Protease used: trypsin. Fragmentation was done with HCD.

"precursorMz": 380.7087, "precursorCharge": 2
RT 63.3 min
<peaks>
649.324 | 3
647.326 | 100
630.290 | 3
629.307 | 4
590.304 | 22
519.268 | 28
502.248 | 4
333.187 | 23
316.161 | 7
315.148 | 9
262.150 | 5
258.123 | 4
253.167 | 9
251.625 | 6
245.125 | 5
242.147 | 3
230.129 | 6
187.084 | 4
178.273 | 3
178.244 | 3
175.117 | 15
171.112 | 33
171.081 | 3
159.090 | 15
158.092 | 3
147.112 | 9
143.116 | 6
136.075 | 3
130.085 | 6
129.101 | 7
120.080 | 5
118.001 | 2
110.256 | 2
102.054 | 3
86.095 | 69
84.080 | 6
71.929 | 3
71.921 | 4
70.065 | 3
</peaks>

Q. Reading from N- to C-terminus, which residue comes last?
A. Arginine, i.e. R.

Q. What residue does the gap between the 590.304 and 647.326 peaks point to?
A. The gap equals 57.022 and corresponds to glycine (G), which has a residue mass of 57.021.

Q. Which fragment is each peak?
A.
m/z 175.117: y1 +R
m/z 262.150: y2 +S
m/z 333.187: y3 +A
m/z 519.268: y4 +W
m/z 590.304: y5 +A
m/z 647.326: y6 +G
m/z 171.112: b2 +IG
m/z 242.147: b3 +A
m/z 158.092: y1-NH3
m/z 245.125: y2-NH3
m/z 316.161: y3-NH3
m/z 502.248: y4-NH3
m/z 251.625: y4-NH3++
m/z 629.307: y6-H2O
m/z 630.290: y6-NH3
m/z 143.116: a2
m/z 230.129: int(AW-CO)
m/z 258.123: int(AW)
m/z 86.095: L/I immonium
m/z 159.090: W immonium

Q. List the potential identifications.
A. IGAWASR 99%